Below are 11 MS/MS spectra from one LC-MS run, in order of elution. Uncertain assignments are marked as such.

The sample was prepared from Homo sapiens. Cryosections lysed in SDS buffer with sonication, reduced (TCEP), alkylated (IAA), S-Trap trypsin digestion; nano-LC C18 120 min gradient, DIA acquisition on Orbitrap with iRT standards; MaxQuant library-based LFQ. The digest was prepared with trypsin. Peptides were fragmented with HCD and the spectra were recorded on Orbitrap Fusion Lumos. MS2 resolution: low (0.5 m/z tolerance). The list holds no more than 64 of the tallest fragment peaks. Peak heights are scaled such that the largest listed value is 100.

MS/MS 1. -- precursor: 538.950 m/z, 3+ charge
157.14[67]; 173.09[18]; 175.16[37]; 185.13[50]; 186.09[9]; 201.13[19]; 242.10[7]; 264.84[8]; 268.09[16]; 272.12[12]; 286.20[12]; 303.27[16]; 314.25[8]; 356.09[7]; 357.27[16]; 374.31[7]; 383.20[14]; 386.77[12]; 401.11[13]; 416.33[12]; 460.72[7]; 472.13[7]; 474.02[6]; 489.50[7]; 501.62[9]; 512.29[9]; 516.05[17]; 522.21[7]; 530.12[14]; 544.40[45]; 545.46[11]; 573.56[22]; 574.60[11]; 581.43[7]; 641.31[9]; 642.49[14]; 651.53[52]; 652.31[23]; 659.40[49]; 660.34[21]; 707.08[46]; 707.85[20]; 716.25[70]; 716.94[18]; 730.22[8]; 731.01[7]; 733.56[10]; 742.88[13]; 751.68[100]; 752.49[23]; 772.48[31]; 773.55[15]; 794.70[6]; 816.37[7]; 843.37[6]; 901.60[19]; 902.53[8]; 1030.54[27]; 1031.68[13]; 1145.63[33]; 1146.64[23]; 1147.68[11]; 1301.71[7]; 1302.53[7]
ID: IAEK[Formyl]DEEIDQLKR
Confidence: about even, 45%
Not ruled out: IAEK[Formyl]DEELDQLKR (about even, 45%)
Measured neutral mass: 1613.828 Da
Explained peaks for the first candidate: [(175.16, "y1 +R"), (303.27, "y2 +K"), (416.33, "y3 +L"), (544.40, "y4 +Q"), (659.40, "y5 +D"), (772.48, "y6 +I"), (386.77, "y6(2+)"), (901.60, "y7 +E"), (1030.54, "y8 +E"), (516.05, "y8(2+)"), (1145.63, "y9 +D"), (573.56, "y9(2+)"), (1301.71, "y10 +K[Formyl]"), (651.53, "y10(2+)"), (716.25, "y11(2+) +E"), (751.68, "y12(2+) +A"), (501.62, "y12(3+)"), (185.13, "b2 +IA"), (314.25, "b3 +E"), (843.37, "b7"), (641.31, "y5-18"), (707.08, "y11-18(2+)"), (157.14, "a2 or y1-18"), (286.20, "a3 or y2-17"), (642.49, "y10-18(2+) or y5-17"), (545.46, "y4 isotope"), (660.34, "y5 isotope"), (773.55, "y6 isotope"), (902.53, "y7 isotope"), (1031.68, "y8 isotope"), (1146.64, "y9 isotope"), (1302.53, "y10 isotope")]

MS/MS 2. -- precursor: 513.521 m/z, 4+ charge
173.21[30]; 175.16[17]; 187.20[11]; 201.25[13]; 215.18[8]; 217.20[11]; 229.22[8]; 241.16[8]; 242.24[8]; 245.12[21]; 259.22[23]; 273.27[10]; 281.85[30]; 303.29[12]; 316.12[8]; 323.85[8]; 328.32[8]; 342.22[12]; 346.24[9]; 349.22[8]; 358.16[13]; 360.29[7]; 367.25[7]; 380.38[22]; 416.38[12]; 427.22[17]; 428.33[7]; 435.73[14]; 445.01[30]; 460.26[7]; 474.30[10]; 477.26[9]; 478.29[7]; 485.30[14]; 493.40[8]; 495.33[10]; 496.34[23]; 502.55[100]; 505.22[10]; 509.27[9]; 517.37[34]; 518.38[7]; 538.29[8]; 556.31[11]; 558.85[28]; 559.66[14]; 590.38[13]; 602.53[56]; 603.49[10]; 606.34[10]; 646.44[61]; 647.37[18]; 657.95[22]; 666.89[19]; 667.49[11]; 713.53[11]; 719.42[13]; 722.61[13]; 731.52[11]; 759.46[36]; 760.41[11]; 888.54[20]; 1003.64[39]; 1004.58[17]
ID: IKNAYEESLDQ[Deamidated]LETLKR
Confidence: highly likely, 95%
Not ruled out: none
Bonds covered: 14 of 16
Measured neutral mass: 2050.055 Da
Explained peaks: [(175.16, "y1 +R"), (303.29, "y2 +K"), (416.38, "y3 +L"), (517.37, "y4 +T"), (259.22, "y4(2+)"), (646.44, "y5 +E"), (323.85, "y5(2+)"), (759.46, "y6 +L"), (380.38, "y6(2+)"), (888.54, "y7 +Q[Deamidated]"), (1003.64, "y8 +D"), (502.55, "y8(2+)"), (558.85, "y9(2+) +L"), (602.53, "y10(2+) +S"), (666.89, "y11(2+) +E"), (731.52, "y12(2+) +E"), (242.24, "b2 +IK"), (427.22, "b4 +NA"), (590.38, "b5 +Y"), (719.42, "b6 +E"), (360.29, "b6(2+)"), (493.40, "y8-18(2+)"), (328.32, "a3"), (445.01, "y7(2+) or y11(3+)"), (509.27, "precursor-18(4+)"), (518.38, "y4 isotope"), (647.37, "y5 isotope"), (760.41, "y6 isotope"), (1004.58, "y8 isotope")]

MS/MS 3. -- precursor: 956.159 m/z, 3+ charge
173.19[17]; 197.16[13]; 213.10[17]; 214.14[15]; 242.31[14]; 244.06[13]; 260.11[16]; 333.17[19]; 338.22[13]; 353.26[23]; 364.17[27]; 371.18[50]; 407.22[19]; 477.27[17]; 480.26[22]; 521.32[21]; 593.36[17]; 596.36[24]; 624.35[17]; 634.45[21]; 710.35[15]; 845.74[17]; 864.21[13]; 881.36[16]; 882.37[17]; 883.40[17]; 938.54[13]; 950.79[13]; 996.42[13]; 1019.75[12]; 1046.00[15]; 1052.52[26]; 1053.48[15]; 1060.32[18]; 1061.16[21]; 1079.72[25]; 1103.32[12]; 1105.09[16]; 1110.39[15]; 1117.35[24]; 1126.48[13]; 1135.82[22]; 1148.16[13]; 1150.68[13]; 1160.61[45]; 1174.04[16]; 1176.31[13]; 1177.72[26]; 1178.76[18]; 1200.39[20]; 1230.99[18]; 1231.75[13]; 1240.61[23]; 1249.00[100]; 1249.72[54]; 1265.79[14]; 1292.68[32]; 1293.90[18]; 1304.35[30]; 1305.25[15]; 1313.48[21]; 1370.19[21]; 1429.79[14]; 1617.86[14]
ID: KIEPELD[Dehydrated]GSAQVTSHDASTNGLINFIK
Confidence: about even, 50%
Not ruled out: KIEPELDGS[Dehydrated]AQVTSHDASTNGLINFIK (less likely, 35%)
Measured neutral mass: 2865.455 Da
Explained peaks for the first candidate: [(260.11, "y2 +IK"), (407.22, "y3 +F"), (521.32, "y4 +N"), (634.45, "y5 +I"), (1019.75, "y9"), (1177.72, "y11 +AS"), (1292.68, "y12 +D"), (1429.79, "y13 +H"), (1617.86, "y15 +TS"), (1135.82, "y22(2+)"), (1200.39, "y23(2+) +E"), (1249.00, "y24(2+) +P"), (1313.48, "y25(2+) +E"), (371.18, "b3 +KIE"), (710.35, "b6 +PEL"), (1150.68, "b11"), (1249.72, "b12 +V"), (845.74, "b16(2+)"), (881.36, "b17(2+) +A"), (1117.35, "b22(2+)"), (1174.04, "b23(2+) +I"), (1230.99, "b24(2+) +N"), (1304.35, "b25(2+) +F"), (1160.61, "y11-17"), (353.26, "b3-18"), (242.31, "b2 or y2-18"), (1178.76, "y11 isotope")]

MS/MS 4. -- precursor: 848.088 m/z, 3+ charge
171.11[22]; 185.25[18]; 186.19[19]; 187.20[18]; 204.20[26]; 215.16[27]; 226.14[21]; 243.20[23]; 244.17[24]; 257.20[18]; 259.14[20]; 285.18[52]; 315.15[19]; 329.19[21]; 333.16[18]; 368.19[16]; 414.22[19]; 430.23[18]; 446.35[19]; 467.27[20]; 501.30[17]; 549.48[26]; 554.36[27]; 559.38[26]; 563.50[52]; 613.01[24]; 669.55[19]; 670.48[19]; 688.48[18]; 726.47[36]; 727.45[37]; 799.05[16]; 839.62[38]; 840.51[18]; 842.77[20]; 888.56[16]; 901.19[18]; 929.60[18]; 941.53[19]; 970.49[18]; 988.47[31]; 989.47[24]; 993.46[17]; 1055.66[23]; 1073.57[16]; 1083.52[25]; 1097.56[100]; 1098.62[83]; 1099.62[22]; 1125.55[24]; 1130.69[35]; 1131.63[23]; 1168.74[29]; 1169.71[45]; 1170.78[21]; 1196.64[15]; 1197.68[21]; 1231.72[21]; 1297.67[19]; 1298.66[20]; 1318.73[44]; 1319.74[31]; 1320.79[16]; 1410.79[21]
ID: [Formyl]-WNTEDKVSHVSTGGGASLELLEGK
Confidence: highly likely, 90%
Not ruled out: none
Bonds covered: 15 of 23
Measured neutral mass: 2541.242 Da
Explained peaks: [(204.20, "y2 +GK"), (333.16, "y3 +E"), (446.35, "y4 +L"), (559.38, "y5 +L"), (688.48, "y6 +E"), (888.56, "y8 +SL"), (1073.57, "y11 +GGA"), (1130.69, "y12 +G"), (1231.72, "y13 +T"), (1318.73, "y14 +S"), (215.16, "b1 +[Formyl]-W"), (329.19, "b2 +N"), (430.23, "b3 +T"), (988.47, "b8"), (1125.55, "b9 +H"), (563.50, "b9(2+)"), (613.01, "b10(2+) +V"), (186.19, "y2-18"), (1055.66, "y11-18"), (970.49, "b8-18"), (726.47, "b13-18(2+)"), (1196.64, "a10"), (989.47, "b8 isotope"), (1131.63, "y12 isotope"), (1319.74, "y14 isotope")]

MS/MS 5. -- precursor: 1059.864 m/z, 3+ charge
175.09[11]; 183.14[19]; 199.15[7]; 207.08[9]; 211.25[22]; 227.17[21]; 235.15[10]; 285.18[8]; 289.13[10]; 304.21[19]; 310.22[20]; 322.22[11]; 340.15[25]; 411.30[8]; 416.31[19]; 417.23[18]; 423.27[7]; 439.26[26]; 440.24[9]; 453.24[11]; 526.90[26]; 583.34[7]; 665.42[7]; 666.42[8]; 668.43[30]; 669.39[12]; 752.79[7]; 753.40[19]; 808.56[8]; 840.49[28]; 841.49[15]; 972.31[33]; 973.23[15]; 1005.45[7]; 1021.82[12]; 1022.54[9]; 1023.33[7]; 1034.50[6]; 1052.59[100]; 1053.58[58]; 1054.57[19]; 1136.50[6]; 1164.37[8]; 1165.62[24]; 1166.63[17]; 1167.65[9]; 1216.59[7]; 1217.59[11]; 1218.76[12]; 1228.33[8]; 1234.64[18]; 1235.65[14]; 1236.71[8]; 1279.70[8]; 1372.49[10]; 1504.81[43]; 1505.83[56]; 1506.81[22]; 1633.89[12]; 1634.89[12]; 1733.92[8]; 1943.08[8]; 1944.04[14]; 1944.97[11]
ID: YASIC[Carbamidomethyl]QQN[Deamidated]GIVPIVEPEILPDGDHDLKR
Confidence: more likely than not, 80%
Not ruled out: none
Measured neutral mass: 3176.570 Da
Explained peaks: [(175.09, "y1 +R"), (416.31, "y3 +LK"), (668.43, "y5 +HD"), (840.49, "y7 +GD"), (1052.59, "y9 +PD"), (526.90, "y9(2+)"), (1165.62, "y10 +L"), (583.34, "y10(2+)"), (1504.81, "y13 +PEI"), (752.79, "y13(2+)"), (1633.89, "y14 +E"), (1943.08, "y17 +PIV"), (972.31, "y17(2+)"), (1021.82, "y18(2+) +V"), (1164.37, "y21(2+) +N[Deamidated]GI"), (1228.33, "y22(2+) +Q"), (1372.49, "y24(2+) +C[Carbamidomethyl]Q"), (235.15, "b2 +YA"), (322.22, "b3 +S"), (1136.50, "b10"), (285.18, "y2-18"), (1034.50, "y9-18"), (808.56, "y14-18(2+)"), (304.21, "b3-18"), (1005.45, "b9-18"), (1217.59, "b11-18"), (207.08, "a2"), (669.39, "y5 isotope"), (841.49, "y7 isotope"), (1053.58, "y9 isotope"), (1166.63, "y10 isotope"), (1634.89, "y14 isotope")]

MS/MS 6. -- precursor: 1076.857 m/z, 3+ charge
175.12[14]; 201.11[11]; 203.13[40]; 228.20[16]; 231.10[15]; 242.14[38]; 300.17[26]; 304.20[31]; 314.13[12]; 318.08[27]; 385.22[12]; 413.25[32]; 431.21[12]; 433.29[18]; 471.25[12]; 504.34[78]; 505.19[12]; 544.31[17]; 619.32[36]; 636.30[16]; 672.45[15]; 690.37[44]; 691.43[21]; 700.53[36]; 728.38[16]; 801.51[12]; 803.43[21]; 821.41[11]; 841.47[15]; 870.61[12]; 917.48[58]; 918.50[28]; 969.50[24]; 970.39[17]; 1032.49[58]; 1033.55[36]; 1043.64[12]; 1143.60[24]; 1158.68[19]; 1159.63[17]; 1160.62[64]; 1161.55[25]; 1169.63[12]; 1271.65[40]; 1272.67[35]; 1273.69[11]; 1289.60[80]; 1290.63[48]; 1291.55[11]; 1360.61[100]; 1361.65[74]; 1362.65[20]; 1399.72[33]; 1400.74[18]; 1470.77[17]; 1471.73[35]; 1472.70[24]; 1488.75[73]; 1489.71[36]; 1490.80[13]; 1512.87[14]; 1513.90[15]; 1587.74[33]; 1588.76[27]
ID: MVSLLQEKNDLQ[Deamidated]LQVQAEQDNLADAEER
Confidence: about even, 45%
Not ruled out: MVSLLQEKNDLQLQ[Deamidated]VQAEQDNLADAEER (less likely, 15%); MVSLLQEKNDLQLQVQ[Deamidated]AEQDNLADAEER (less likely, 10%); MVSLLQEKN[Deamidated]DLQLQVQAEQDNLADAEER (less likely, 10%)
Measured neutral mass: 3227.549 Da
Explained peaks for the first candidate: [(175.12, "y1 +R"), (304.20, "y2 +E"), (433.29, "y3 +E"), (504.34, "y4 +A"), (619.32, "y5 +D"), (690.37, "y6 +A"), (803.43, "y7 +L"), (917.48, "y8 +N"), (1032.49, "y9 +D"), (1160.62, "y10 +Q"), (1289.60, "y11 +E"), (1360.61, "y12 +A"), (1488.75, "y13 +Q"), (1587.74, "y14 +V"), (1399.72, "y24(2+)"), (231.10, "b2 +MV"), (318.08, "b3 +S"), (431.21, "b4 +L"), (544.31, "b5 +L"), (672.45, "b6 +Q"), (801.51, "b7 +E"), (1043.64, "b9 +KN"), (1158.68, "b10 +D"), (1271.65, "b11 +L"), (1513.90, "b13 +Q[Deamidated]L"), (821.41, "b14(2+) +Q"), (1143.60, "y10-17"), (1470.77, "y13-18"), (300.17, "b3-18"), (413.25, "b4-18"), (203.13, "a2"), (505.19, "y4 isotope"), (691.43, "y6 isotope"), (918.50, "y8 isotope"), (1033.55, "y9 isotope"), (1159.63, "b10 isotope"), (1161.55, "y10 isotope"), (1272.67, "b11 isotope"), (1290.63, "y11 isotope"), (1361.65, "y12 isotope"), (1489.71, "y13 isotope"), (1588.76, "y14 isotope")]

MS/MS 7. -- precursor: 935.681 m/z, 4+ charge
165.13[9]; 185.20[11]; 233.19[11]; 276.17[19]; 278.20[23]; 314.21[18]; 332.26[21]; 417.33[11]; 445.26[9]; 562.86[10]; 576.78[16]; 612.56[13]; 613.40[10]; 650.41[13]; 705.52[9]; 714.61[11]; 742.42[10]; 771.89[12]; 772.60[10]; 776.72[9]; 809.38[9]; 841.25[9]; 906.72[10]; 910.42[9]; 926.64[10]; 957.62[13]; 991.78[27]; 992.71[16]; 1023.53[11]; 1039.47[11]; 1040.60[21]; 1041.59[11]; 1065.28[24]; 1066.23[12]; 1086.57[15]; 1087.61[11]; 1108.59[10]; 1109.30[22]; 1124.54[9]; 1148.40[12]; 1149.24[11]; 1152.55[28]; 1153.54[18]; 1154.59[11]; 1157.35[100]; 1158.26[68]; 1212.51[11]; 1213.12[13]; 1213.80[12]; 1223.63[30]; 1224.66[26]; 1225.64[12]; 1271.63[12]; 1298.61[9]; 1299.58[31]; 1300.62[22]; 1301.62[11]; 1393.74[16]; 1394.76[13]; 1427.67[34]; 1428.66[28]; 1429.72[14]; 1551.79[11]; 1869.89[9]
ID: FRC[Glutathione]PETLFQPSFIGMESAGIHETTYNSIMK
Confidence: highly likely, 85%
Not ruled out: none
Bonds covered: 16 of 29
Measured neutral mass: 3738.695 Da
Explained peaks: [(278.20, "y2 +MK"), (957.62, "y8"), (1086.57, "y9 +E"), (1223.63, "y10 +H"), (612.56, "y10(2+)"), (1393.74, "y12 +GI"), (1551.79, "y14 +SA"), (776.72, "y14(2+)"), (841.25, "y15(2+) +E"), (906.72, "y16(2+) +M"), (991.78, "y18(2+) +IG"), (1065.28, "y19(2+) +F"), (1108.59, "y20(2+) +S"), (1157.35, "y21(2+) +P"), (771.89, "y21(3+)"), (809.38, "b4"), (1039.47, "b6 +ET"), (1152.55, "b7 +L"), (576.78, "b7(2+)"), (1299.58, "b8 +F"), (650.41, "b8(2+)"), (1427.67, "b9 +Q"), (714.61, "b9(2+)"), (276.17, "a2"), (910.42, "a5"), (1124.54, "a7"), (1271.63, "a8"), (1087.61, "y9 isotope"), (1153.54, "b7 isotope"), (1224.66, "y10 isotope"), (1300.62, "b8 isotope"), (1394.76, "y12 isotope"), (1428.66, "b9 isotope")]

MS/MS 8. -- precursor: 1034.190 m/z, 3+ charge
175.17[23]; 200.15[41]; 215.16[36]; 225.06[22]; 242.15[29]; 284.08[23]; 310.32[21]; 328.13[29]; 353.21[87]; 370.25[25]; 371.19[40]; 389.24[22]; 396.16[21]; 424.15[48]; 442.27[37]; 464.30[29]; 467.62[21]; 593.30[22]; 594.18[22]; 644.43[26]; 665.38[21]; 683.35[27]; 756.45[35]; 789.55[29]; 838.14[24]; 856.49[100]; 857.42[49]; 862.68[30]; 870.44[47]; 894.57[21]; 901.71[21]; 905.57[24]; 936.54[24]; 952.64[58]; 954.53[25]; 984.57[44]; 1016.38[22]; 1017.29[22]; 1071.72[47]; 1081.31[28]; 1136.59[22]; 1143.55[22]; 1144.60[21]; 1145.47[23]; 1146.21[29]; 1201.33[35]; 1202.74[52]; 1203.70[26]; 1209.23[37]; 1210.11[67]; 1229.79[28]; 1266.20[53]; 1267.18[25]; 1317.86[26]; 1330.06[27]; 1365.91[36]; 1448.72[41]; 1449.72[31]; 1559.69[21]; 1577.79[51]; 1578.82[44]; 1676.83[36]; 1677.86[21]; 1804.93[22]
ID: ELQAQLQEQQVQVEMDMSKPDLTAALR with an M+1 precursor
Confidence: about even, 50%
Not ruled out: ELQAQLQEQ[Deamidated]QVQVEMDMSKPDLTAALR (less likely, 20%); ELQAQLQEQQ[Deamidated]VQVEMDMSKPDLTAALR (less likely, 10%)
Measured neutral mass: 3099.548 Da (M+1 peak)
Explained peaks for the first candidate: [(175.17, "y1 +R"), (644.43, "y6"), (856.49, "y8 +PD"), (984.57, "y9 +K"), (1071.72, "y10 +S"), (1202.74, "y11 +M"), (1317.86, "y12 +D"), (1448.72, "y13 +M"), (1577.79, "y14 +E"), (789.55, "y14(2+)"), (1676.83, "y15 +V"), (1804.93, "y16 +Q"), (952.64, "y17(2+) +V"), (1016.38, "y18(2+) +Q"), (1145.47, "y20(2+) +EQ"), (1209.23, "y21(2+) +Q"), (1330.06, "y23(2+) +QL"), (371.19, "b3 +ELQ"), (442.27, "b4 +A"), (683.35, "b6 +QL"), (225.06, "b2-18"), (353.21, "b3-18"), (665.38, "b6-18"), (215.16, "a2"), (857.42, "y8 isotope"), (1203.70, "y11 isotope"), (1449.72, "y13 isotope"), (1578.82, "y14 isotope"), (1677.86, "y15 isotope")]

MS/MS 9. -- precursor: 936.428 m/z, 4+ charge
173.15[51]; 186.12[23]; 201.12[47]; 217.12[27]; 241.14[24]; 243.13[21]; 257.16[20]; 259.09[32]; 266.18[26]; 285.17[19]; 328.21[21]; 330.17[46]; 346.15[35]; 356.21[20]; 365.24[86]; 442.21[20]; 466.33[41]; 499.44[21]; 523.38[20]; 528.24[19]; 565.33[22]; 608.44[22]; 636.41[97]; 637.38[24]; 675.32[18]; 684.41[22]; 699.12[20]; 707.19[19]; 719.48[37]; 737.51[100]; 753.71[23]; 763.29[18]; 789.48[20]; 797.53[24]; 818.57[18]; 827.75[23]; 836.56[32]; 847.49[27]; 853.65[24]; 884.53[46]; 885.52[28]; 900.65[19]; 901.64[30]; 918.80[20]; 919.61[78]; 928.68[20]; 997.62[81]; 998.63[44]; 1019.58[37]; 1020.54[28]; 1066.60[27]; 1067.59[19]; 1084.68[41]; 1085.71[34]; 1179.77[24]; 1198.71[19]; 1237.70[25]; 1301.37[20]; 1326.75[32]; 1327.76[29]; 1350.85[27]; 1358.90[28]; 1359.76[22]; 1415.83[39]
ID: AEGSDVANAVLDGADC[Glutathione]IMLSGETAKGDYPLEAVR
Confidence: less likely, 30%
Not ruled out: none
Measured neutral mass: 3741.683 Da
Explained peaks: [(684.41, "y6"), (847.49, "y7 +Y"), (753.71, "y14(2+)"), (853.65, "y16(2+) +LS"), (918.80, "y17(2+) +M"), (1179.77, "y19(2+) +C[Glutathione]I"), (1301.37, "y22(2+) +GAD"), (1358.90, "y23(2+) +D"), (201.12, "b2 +AE"), (257.16, "y2-17"), (442.21, "b5-18"), (173.15, "a2 or y3(2+)"), (1019.58, "y9 or b18(2+)")]

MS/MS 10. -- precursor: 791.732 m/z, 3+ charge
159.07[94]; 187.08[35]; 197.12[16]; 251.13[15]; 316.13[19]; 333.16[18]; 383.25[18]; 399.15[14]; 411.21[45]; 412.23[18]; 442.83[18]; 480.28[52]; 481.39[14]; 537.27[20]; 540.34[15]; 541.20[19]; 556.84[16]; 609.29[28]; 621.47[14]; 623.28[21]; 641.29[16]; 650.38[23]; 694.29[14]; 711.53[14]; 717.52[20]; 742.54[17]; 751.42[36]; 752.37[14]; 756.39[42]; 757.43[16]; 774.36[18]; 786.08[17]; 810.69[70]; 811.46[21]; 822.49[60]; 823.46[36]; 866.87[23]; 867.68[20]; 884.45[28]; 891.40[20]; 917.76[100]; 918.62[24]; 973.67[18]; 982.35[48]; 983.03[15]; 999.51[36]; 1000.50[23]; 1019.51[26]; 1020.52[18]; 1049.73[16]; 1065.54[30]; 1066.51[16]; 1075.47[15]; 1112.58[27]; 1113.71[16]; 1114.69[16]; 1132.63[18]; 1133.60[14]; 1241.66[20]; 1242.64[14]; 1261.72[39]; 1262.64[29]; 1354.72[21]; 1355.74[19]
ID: E[Dehydrated]LWETLHQLEIDKFEFGEK
Confidence: about even, 40%
Not ruled out: ELWE[Dehydrated]TLHQLEIDKFEFGEK (less likely, 30%); ELWET[Dehydrated]LHQLEIDKFEFGEK (less likely, 15%)
Measured neutral mass: 2372.174 Da
Explained peaks for the first candidate: [(333.16, "y3 +GEK"), (480.28, "y4 +F"), (609.29, "y5 +E"), (756.39, "y6 +F"), (884.45, "y7 +K"), (442.83, "y7(2+)"), (999.51, "y8 +D"), (1112.58, "y9 +I"), (556.84, "y9(2+)"), (1241.66, "y10 +E"), (621.47, "y10(2+)"), (1354.72, "y11 +L"), (810.69, "y13(2+) +HQ"), (866.87, "y14(2+) +L"), (917.76, "y15(2+) +T"), (982.35, "y16(2+) +E"), (1075.47, "y17(2+) +W"), (411.21, "b3 +E[Dehydrated]LW"), (540.34, "b4 +E"), (641.29, "b5 +T"), (891.40, "b7 +LH"), (1019.51, "b8 +Q"), (1132.63, "b9 +L"), (1261.72, "b10 +E"), (1049.73, "b17(2+)"), (316.13, "y3-17"), (623.28, "b5-18"), (197.12, "a2"), (383.25, "a3"), (786.08, "precursor-18(3+)"), (159.07, "Imm-W"), (481.39, "y4 isotope"), (757.43, "y6 isotope"), (1000.50, "y8 isotope"), (1020.52, "b8 isotope"), (1113.71, "y9 isotope"), (1133.60, "b9 isotope"), (1242.64, "y10 isotope"), (1262.64, "b10 isotope"), (1355.74, "y11 isotope")]

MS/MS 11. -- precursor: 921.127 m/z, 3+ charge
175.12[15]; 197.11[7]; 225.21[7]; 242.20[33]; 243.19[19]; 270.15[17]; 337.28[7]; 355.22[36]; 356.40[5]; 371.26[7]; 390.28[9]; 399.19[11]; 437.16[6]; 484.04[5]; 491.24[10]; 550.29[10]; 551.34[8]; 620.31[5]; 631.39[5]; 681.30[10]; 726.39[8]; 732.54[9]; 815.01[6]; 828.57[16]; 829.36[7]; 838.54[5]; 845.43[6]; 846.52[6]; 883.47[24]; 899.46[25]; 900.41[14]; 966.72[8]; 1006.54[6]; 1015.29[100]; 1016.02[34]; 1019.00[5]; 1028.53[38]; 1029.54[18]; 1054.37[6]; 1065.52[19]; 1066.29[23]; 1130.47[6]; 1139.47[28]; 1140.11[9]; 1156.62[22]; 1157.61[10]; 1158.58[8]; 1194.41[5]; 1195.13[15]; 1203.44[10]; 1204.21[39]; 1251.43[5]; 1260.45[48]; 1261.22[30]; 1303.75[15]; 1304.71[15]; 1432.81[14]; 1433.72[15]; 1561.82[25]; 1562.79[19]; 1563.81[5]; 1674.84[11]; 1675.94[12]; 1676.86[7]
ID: IKIEFTPEQ[Deamidated]IEEFKEAFMLFDR
Confidence: highly likely, 85%
Not ruled out: none
Bonds covered: 17 of 21
Measured neutral mass: 2760.359 Da
Explained peaks: [(175.12, "y1 +R"), (437.16, "y3 +FD"), (550.29, "y4 +L"), (681.30, "y5 +M"), (828.57, "y6 +F"), (899.46, "y7 +A"), (1028.53, "y8 +E"), (1156.62, "y9 +K"), (1303.75, "y10 +F"), (1432.81, "y11 +E"), (1561.82, "y12 +E"), (1674.84, "y13 +I"), (1015.29, "y16(2+) +PEQ[Deamidated]"), (1066.29, "y17(2+) +T"), (1204.21, "y19(2+) +EF"), (1260.45, "y20(2+) +I"), (883.47, "y21(3+) +K"), (242.20, "b2 +IK"), (355.22, "b3 +I"), (631.39, "b5 +EF"), (732.54, "b6 +T"), (1006.54, "y16-18(2+)"), (1195.13, "y19-18(2+)"), (225.21, "b2-17"), (337.28, "b3-18"), (356.40, "b3 isotope"), (900.41, "y7 isotope"), (1029.54, "y8 isotope"), (1157.61, "y9 isotope"), (1433.72, "y11 isotope"), (1562.79, "y12 isotope"), (1675.94, "y13 isotope")]